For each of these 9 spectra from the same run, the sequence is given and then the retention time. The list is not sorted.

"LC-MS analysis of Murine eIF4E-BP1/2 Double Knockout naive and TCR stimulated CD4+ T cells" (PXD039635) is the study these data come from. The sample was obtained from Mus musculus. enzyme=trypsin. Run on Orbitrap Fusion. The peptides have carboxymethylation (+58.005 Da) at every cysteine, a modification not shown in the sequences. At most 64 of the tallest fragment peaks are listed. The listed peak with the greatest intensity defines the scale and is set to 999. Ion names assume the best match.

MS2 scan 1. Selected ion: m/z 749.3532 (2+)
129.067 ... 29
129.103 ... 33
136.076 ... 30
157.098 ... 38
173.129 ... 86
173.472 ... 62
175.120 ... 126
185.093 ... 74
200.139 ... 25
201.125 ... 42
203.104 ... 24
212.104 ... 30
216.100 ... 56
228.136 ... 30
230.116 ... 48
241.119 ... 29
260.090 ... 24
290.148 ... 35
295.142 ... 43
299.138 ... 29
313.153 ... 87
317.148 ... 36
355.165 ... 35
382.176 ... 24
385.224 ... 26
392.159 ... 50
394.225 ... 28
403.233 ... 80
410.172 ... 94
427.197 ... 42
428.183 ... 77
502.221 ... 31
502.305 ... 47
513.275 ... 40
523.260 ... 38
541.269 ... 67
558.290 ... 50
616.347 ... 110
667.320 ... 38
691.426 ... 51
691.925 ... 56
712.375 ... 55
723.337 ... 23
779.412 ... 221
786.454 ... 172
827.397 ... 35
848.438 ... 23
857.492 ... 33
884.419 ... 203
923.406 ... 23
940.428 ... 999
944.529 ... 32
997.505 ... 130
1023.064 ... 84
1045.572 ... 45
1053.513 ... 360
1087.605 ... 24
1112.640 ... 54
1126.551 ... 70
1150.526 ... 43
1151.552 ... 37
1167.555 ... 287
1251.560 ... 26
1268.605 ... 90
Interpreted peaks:
175.120,y1
290.148,y2
403.233,y3
502.305,y4
616.347,y5
779.412,y6
940.428,y7
1053.513,y8
1167.555,y9
1268.605,y10
129.067,b2
230.116,b3
558.290,b6
385.224,y3-H2O
923.406,y7-NH3
1150.526,y9-NH3
212.104,b3-H2O
313.153,b4-H2O
427.197,b5-H2O
428.183,b5-NH3
541.269,b6-NH3
185.093,int(TT-H2O)
200.139,int(NI-CO)
203.104,int(TT)
216.100,int(TN)
228.136,int(NI)
299.138,int(TTN-H2O)
317.148,int(TTN)
136.076,immonium Y
Top candidate: GATTNICYNVLDR
ID confidence: 0.99
tR = 61.0 min

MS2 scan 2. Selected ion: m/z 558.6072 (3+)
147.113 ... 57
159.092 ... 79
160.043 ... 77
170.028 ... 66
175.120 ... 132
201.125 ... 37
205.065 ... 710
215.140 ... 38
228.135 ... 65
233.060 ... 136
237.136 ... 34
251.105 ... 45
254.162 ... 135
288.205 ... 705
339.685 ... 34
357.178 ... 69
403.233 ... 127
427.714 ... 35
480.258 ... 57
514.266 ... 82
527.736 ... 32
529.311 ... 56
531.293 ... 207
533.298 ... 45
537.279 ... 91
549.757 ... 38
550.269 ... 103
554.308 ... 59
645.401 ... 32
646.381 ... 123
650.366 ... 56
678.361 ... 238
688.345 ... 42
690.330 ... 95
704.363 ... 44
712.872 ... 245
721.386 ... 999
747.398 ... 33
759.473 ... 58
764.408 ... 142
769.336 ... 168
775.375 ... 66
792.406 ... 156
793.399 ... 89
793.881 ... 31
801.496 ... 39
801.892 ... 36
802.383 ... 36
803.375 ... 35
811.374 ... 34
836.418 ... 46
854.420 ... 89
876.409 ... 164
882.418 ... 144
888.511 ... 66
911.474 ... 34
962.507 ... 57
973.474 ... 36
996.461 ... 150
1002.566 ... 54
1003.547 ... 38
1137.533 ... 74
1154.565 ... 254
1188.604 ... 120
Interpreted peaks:
175.120,y1
288.205,y2
403.233,y3
531.293,y4
678.361,y5
339.685,y5++
792.406,y6
962.507,y8
1188.604,y10
721.386,y12++
801.892,y13++
233.060,b2
769.336,b7
882.418,b8
996.461,b9
514.266,y4-NH3
775.375,y6-NH3
537.279,y9-H2O++
712.872,y12-NH3++
205.065,a2
854.420,a8
228.135,int(LN)
254.162,int(PR)
357.178,int(QDL)
480.258,int(PRPE)
650.366,int(PRPEGL)
Top candidate: ACPRPEGLNFQDLR
ID confidence: 0.99
tR = 57.1 min

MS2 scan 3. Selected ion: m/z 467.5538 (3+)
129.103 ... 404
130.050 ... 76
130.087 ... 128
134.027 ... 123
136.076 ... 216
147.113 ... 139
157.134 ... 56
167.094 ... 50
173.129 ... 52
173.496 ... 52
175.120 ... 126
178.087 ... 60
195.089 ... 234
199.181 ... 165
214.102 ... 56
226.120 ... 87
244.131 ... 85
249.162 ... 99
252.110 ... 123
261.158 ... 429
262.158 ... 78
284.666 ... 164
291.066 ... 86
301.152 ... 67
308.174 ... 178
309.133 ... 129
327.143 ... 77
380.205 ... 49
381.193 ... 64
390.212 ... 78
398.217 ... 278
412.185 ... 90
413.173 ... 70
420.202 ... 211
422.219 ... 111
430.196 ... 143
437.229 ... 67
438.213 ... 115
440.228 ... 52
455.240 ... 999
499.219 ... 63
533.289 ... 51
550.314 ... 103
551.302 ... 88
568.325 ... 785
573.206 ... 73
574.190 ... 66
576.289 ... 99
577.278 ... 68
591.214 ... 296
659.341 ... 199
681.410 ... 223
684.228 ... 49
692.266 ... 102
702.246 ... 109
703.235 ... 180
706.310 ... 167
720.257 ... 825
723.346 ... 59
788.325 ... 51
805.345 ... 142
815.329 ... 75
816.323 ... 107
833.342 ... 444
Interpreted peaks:
147.113,y1
261.158,y2
398.217,y3
455.240,y4
568.325,y5
284.666,y5++
681.410,y6
301.152,b3
430.196,b4
591.214,b5
720.257,b6
833.342,b7
129.103,y1-H2O
130.087,y1-NH3
244.131,y2-NH3
380.205,y3-H2O
381.193,y3-NH3
437.229,y4-H2O
438.213,y4-NH3
551.302,y5-NH3
412.185,b4-H2O
413.173,b4-NH3
573.206,b5-H2O
574.190,b5-NH3
702.246,b6-H2O
703.235,b6-NH3
815.329,b7-H2O
692.266,a6
805.345,a7
167.094,int(GH-CO)
195.089,int(GH)
252.110,int(HN)
291.066,int(EC)
308.174,int(LGH)
309.133,int(GHN)
422.219,int(LGHN)
Top candidate: KGDECELLGHNK
ID confidence: 0.99
tR = 24.6 min

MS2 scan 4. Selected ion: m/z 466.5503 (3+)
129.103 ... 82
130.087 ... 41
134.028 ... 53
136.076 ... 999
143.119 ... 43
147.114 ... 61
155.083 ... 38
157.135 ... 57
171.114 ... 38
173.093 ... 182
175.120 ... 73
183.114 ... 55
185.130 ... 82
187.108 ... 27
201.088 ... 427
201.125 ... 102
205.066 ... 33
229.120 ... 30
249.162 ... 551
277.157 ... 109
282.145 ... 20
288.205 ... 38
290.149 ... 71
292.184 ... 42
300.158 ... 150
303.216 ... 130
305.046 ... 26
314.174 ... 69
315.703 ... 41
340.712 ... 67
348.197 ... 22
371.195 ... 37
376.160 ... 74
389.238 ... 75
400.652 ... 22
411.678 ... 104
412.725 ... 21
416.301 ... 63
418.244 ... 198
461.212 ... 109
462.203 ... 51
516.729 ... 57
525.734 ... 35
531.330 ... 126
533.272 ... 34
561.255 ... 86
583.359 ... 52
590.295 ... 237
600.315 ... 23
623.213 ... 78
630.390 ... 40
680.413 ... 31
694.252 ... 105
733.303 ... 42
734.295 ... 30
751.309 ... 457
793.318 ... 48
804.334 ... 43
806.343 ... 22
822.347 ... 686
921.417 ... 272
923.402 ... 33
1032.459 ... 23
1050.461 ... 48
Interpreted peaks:
147.114,y1
303.216,y2
418.244,y3
533.272,y4
590.295,y5
751.309,y6
376.160,y6++
822.347,y7
411.678,y7++
921.417,y8
461.212,y8++
1050.461,y9
525.734,y9++
561.255,y10++
277.157,b2
348.197,b3
129.103,y1-H2O
130.087,y1-NH3
733.303,y6-H2O
804.334,y7-H2O
1032.459,y9-H2O
516.729,y9-H2O++
249.162,a2
143.119,int(VA-CO)
157.135,int(LA-CO)
171.114,int(VA)
173.093,int(AE-CO)
185.130,int(LA)
201.088,int(AE)
201.125,int(EV-CO)
229.120,int(EV)
282.145,int(AEV-H2O)
300.158,int(AEV)
314.174,int(LAE)
371.195,int(AEVA)
136.076,immonium Y
Top candidate: YLAEVACGDDRK
ID confidence: 0.99
tR = 32.3 min

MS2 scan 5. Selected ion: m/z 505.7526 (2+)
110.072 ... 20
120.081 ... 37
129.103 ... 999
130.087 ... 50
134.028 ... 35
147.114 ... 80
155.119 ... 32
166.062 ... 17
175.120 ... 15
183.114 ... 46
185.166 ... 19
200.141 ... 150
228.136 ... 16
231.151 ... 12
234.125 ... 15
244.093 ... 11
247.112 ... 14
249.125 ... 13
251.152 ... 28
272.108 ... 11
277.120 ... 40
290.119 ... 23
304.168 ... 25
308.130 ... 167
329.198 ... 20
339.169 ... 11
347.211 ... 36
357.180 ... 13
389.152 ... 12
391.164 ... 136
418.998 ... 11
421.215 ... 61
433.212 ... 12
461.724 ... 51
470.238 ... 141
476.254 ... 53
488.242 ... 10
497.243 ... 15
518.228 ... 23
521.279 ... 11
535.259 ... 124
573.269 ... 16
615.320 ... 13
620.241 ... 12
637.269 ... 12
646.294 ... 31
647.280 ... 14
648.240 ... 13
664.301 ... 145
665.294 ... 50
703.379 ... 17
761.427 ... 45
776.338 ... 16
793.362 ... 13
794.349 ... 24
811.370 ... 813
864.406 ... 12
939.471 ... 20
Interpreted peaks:
147.114,y1
308.130,y2
421.215,y3
535.259,y4
664.301,y5
811.370,y6
939.471,y7
470.238,y7++
200.141,b2
347.211,b3
476.254,b4
703.379,b6
864.406,b7
129.103,y1-H2O
130.087,y1-NH3
290.119,y2-H2O
518.228,y4-NH3
646.294,y5-H2O
647.280,y5-NH3
793.362,y6-H2O
794.349,y6-NH3
461.724,y7-NH3++
183.114,b2-NH3
329.198,b3-H2O
573.269,b5-NH3
497.243,precursor-NH3++
228.136,int(NL)
244.093,int(EN)
249.125,int(FE-CO)
277.120,int(FE)
339.169,int(ENL-H2O)
357.180,int(ENL)
389.152,int(NLC)
391.164,int(FEN)
120.081,immonium F
Top candidate: AKFENLCK
ID confidence: 0.99
tR = 26.6 min

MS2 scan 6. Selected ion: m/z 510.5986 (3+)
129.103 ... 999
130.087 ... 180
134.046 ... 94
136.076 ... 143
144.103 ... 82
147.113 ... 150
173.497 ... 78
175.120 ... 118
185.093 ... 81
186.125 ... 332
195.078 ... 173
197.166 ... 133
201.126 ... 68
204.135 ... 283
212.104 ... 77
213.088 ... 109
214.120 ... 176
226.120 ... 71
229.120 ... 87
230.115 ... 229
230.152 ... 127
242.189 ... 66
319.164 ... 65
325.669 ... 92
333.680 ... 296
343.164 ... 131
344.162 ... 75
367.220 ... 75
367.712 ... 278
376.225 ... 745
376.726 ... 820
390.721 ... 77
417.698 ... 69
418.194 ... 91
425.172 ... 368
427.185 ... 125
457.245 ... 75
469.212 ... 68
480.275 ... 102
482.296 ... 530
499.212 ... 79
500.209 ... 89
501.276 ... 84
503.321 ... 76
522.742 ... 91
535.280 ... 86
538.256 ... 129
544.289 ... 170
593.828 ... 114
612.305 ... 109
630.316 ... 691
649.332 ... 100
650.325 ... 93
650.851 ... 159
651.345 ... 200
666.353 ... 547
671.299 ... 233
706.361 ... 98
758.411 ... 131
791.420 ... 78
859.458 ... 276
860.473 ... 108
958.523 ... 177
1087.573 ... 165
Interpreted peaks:
147.113,y1
204.135,y2
319.164,y3
630.316,y6
758.411,y7
859.458,y8
958.523,y9
1087.573,y10
544.289,y10++
593.828,y11++
650.851,y12++
230.115,b2
344.162,b3
129.103,y1-H2O
130.087,y1-NH3
186.125,y2-H2O
612.305,y6-H2O
535.280,y10-H2O++
706.361,y13-NH3++
212.104,b2-H2O
213.088,b2-NH3
343.164,int(NVE)
427.185,int(PDVD)
Top candidate: TQNVEVTKPDVDGK
ID confidence: 0.99
tR = 26.4 min

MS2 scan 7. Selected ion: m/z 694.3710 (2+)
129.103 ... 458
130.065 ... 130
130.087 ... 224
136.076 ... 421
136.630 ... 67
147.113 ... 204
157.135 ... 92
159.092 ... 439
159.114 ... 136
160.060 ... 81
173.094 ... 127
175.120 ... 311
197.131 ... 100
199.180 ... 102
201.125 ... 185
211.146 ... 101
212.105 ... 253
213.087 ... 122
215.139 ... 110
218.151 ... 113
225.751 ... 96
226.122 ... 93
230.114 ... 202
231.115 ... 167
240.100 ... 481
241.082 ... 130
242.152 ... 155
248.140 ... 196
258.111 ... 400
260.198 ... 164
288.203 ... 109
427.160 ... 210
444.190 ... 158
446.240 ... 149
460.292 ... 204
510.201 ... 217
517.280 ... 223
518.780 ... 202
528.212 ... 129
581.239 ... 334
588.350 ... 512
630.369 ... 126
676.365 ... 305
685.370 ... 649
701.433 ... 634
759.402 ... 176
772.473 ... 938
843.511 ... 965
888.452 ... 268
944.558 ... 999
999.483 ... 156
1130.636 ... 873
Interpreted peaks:
175.120,y1
288.203,y2
460.292,y4
588.350,y5
701.433,y6
772.473,y7
843.511,y8
944.558,y9
1130.636,y10
258.111,b2
444.190,b3
240.100,b2-H2O
241.082,b2-NH3
427.160,b3-NH3
528.212,b4-NH3
230.114,a2
685.370,precursor-H2O++
173.094,int(TA)
242.152,int(IQ)
159.092,immonium W
Top candidate: QEWTAAIQTAIR
ID confidence: 0.99
tR = 67.5 min

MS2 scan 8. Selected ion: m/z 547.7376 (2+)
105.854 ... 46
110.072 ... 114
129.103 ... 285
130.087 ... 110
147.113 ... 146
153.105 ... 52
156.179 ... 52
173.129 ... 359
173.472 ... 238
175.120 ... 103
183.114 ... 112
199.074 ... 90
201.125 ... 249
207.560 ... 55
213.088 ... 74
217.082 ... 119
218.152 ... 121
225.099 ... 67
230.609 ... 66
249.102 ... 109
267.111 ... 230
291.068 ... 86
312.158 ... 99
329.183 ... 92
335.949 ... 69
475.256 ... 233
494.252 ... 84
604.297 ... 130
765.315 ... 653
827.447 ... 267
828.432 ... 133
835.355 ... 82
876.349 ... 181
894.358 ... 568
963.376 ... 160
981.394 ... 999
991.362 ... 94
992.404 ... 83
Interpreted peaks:
147.113,y1
218.152,y2
475.256,y4
604.297,y5
765.315,y6
894.358,y7
981.394,y8
201.125,b2
129.103,y1-H2O
130.087,y1-NH3
329.183,y3-NH3
876.349,y7-H2O
963.376,y8-H2O
183.114,b2-H2O
312.158,b3-H2O
173.129,a2
199.074,int(SE-H2O)
217.082,int(SE)
291.068,int(EC)
Top candidate: LSECEEQAK
ID confidence: 0.99
tR = 18.2 min

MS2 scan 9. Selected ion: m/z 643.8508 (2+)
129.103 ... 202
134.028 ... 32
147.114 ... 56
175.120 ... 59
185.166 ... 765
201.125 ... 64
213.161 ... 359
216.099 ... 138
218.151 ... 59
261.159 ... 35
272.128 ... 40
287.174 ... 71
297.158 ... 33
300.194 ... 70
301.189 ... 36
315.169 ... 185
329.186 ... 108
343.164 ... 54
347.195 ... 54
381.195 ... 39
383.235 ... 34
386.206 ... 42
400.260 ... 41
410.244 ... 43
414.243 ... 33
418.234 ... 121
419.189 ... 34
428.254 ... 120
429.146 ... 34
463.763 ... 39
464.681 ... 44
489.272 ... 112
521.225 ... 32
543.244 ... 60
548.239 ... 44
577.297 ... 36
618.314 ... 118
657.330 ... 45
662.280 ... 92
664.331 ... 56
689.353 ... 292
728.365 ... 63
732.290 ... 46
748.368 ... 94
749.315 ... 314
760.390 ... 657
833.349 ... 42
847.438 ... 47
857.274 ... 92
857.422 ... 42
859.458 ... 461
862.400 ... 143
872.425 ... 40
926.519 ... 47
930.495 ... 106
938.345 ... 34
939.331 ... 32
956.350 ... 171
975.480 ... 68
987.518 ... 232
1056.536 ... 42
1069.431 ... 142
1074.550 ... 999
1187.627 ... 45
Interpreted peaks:
147.114,y1
218.151,y2
347.195,y3
418.234,y4
489.272,y5
618.314,y6
689.353,y7
760.390,y8
859.458,y9
930.495,y10
987.518,y11
1074.550,y12
1187.627,y13
213.161,b2
300.194,b3
428.254,b5
129.103,y1-H2O
201.125,y2-NH3
329.186,y3-H2O
1056.536,y12-H2O
410.244,b5-H2O
185.166,a2
400.260,a5
216.099,int(SGA)
272.128,int(AAE)
315.169,int(SGAV)
343.164,int(AAEA)
Top candidate: VLSGAVAAEAAEAK
ID confidence: 0.99
tR = 41.9 min